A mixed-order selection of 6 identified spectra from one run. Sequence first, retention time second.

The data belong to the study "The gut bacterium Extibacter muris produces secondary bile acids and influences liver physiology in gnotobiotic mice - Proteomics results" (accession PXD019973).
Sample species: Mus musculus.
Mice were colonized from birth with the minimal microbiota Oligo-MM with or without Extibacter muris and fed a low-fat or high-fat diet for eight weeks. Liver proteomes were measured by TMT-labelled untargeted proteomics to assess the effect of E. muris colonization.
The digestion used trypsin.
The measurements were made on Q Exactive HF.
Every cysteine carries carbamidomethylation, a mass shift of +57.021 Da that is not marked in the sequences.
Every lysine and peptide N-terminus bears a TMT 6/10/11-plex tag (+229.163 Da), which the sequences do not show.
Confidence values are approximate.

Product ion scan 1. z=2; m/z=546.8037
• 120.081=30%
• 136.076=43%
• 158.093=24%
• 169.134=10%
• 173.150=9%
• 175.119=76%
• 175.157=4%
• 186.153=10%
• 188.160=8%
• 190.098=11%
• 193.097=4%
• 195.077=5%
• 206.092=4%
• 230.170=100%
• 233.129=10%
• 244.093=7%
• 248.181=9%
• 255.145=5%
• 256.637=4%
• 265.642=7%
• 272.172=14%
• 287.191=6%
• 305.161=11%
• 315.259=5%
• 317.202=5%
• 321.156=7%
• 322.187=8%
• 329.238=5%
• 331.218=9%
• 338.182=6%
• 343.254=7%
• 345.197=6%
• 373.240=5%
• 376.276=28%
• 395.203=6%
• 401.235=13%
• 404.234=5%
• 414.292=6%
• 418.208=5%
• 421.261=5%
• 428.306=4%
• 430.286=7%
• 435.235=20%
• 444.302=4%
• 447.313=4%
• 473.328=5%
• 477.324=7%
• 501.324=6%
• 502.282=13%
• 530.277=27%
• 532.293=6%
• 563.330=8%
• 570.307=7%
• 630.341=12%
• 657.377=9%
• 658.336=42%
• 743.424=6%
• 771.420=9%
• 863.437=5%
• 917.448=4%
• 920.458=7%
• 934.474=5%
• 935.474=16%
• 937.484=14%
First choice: GNEQIFR
Chance of being right: 0.99
Peak annotations: F immonium = 120.081 | y1-NH3 = 158.093 | y1 = 175.119 | intact tag = 230.170 | b1 = 287.191 | y2-NH3 = 305.161 | y2 = 322.187 | a2 = 373.240 | b2 = 401.235 | a3 = 502.282 | b3 = 530.277 | y4 = 563.330 | a4 = 630.341 | b4 = 658.336 | a5 = 743.424 | b5 = 771.420
RT: 42.4 min

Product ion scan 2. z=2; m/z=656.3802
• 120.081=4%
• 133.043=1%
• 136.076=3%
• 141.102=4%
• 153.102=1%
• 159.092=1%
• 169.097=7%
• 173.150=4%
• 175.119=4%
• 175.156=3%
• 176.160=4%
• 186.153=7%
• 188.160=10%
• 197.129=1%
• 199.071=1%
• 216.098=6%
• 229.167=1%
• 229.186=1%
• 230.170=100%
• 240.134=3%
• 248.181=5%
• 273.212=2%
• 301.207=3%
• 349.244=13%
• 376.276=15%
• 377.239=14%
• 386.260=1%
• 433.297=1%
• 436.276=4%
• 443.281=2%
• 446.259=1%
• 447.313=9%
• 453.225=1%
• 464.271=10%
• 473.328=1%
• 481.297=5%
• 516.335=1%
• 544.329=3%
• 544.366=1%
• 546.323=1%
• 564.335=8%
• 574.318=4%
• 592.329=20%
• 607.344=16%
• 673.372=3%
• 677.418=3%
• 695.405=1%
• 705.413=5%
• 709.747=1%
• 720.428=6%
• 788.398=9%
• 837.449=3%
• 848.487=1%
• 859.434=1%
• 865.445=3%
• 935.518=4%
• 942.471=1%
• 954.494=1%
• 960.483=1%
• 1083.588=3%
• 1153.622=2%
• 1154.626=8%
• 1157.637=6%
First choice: FSQICAK
Chance of being right: 0.99
Peak annotations: F immonium = 120.081 | C(cam) immonium = 133.043 | intact tag = 230.170 | a1 = 349.244 | y1 = 376.276 | b1 = 377.239 | a2 = 436.276 | b2-H2O = 446.259 | y2 = 447.313 | b2 = 464.271 | a3 = 564.335 | b3-H2O = 574.318 | b3 = 592.329 | y3 = 607.344 | a4 = 677.418 | b4 = 705.413 | y4 = 720.428 | a5 = 837.449 | y5 = 848.487 | b5 = 865.445 | y6 = 935.518
RT: 55.9 min

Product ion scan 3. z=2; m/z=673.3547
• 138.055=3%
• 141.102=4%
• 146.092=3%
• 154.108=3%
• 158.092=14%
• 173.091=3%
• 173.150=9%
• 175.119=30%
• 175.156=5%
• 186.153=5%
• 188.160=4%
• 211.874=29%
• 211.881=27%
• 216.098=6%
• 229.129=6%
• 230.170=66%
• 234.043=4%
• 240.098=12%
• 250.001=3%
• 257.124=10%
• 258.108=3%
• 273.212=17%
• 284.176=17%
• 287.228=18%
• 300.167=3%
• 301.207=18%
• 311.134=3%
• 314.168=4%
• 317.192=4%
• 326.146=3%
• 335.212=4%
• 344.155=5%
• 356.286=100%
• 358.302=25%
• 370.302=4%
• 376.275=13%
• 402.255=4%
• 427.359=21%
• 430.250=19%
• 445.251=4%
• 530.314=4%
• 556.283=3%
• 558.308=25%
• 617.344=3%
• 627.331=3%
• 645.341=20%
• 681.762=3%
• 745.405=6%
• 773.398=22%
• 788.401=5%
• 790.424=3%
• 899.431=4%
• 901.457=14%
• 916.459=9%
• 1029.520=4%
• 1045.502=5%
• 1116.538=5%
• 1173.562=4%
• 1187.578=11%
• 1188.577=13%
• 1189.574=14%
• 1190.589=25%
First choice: AEQSQQQAAR
Chance of being right: 0.99
Peak annotations: y1-NH3 = 158.092 | y1 = 175.119 | y2-NH3 = 229.129 | intact tag = 230.170 | a1 = 273.212 | y3-NH3 = 300.167 | b1 = 301.207 | y3 = 317.192 | QSQ-H2O internal = 326.146 | QSQ internal = 344.155 | a2 = 402.255 | b2 = 430.250 | y4 = 445.251 | a3 = 530.314 | y5-NH3 = 556.283 | b3 = 558.308 | a4 = 617.344 | b4-H2O = 627.331 | b4 = 645.341 | a5 = 745.405 | b5 = 773.398 | y7 = 788.401 | y8-NH3 = 899.431 | b6 = 901.457 | y8 = 916.459 | b7 = 1029.520 | y9 = 1045.502
RT: 14.3 min

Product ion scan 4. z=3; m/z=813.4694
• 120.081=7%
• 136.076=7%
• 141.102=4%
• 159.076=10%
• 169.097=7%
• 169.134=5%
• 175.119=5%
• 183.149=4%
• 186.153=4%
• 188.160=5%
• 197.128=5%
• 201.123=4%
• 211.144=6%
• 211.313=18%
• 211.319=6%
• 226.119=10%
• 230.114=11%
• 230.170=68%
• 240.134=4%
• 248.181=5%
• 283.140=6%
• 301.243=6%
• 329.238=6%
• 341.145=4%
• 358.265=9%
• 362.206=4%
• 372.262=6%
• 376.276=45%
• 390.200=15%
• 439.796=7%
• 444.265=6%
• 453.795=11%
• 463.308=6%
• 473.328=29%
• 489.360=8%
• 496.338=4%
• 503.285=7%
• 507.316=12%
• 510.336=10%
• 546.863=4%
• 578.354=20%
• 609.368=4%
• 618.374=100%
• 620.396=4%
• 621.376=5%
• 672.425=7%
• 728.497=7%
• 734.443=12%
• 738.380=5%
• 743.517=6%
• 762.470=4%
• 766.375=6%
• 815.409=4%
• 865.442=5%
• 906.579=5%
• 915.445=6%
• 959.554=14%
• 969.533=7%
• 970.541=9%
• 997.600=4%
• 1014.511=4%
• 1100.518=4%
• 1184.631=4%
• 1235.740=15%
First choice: KGVYLTDIMPQGVAMK
Chance of being right: 0.90
Peak annotations: Y immonium = 136.076 | PQ internal = 226.119 | intact tag = 230.170 | PQG internal = 283.140 | y1-H2O = 358.265 | b3^2 = 372.262 | y1 = 376.276 | b4^2 = 453.795 | y2 = 507.316 | b5^2 = 510.336 | y3 = 578.354 | b7-H2O^2 = 609.368 | b7^2 = 618.374 | y5 = 734.443 | b3 = 743.517 | b4 = 906.579 | y7 = 959.554 | b7 = 1235.740
RT: 84.4 min

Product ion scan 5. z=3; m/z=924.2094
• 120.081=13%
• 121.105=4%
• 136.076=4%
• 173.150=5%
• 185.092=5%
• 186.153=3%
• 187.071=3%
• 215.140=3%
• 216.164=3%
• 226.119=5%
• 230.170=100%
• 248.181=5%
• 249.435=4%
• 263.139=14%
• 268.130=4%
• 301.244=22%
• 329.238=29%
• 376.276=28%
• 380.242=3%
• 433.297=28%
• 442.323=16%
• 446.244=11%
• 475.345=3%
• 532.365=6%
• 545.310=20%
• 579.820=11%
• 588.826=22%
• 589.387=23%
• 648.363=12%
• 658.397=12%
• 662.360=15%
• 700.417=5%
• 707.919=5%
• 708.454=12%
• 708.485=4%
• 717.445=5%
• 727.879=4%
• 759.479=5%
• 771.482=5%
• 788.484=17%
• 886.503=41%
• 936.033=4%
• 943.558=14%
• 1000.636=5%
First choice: VISELNGKNIEDVIAQGVGK
Chance of being right: 0.90
Peak annotations: intact tag = 230.170 | a1 = 301.244 | b1 = 329.238 | y1 = 376.276 | y2 = 433.297 | b2 = 442.323 | y3 = 532.365 | y4 = 589.387 | b4 = 658.397 | y5-NH3 = 700.417 | y5 = 717.445 | b5 = 771.482 | y6 = 788.484 | y14^2 = 943.558 | y8 = 1000.636
RT: 99.1 min

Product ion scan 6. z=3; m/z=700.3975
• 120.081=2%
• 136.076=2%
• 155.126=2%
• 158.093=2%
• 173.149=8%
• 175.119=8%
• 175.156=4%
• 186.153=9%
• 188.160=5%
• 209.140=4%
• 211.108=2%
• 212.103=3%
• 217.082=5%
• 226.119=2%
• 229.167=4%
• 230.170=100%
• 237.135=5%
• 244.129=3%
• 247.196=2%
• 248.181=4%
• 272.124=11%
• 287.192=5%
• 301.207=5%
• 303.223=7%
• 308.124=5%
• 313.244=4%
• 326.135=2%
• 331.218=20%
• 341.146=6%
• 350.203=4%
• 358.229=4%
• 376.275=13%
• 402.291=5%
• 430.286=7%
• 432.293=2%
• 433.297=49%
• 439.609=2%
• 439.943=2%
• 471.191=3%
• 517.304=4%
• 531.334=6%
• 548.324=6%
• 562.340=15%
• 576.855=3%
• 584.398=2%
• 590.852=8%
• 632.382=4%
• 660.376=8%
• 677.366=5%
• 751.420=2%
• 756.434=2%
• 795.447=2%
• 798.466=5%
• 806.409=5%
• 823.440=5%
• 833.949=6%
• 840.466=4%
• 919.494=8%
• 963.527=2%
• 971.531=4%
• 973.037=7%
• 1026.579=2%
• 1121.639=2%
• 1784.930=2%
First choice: TVTEYKIEEDGK
Chance of being right: 0.99
Peak annotations: Y immonium = 136.076 | intact tag = 230.170 | a1 = 303.223 | b1 = 331.218 | y1 = 376.275 | a2 = 402.291 | b2 = 430.286 | y2 = 433.297 | b3 = 531.334 | y3 = 548.324 | b6^2 = 590.852 | a4 = 632.382 | b4 = 660.376 | y4 = 677.366 | TEYK internal = 751.420 | a5 = 795.447 | y5 = 806.409 | b5 = 823.440 | b10^2 = 833.949 | y6 = 919.494
RT: 55.1 min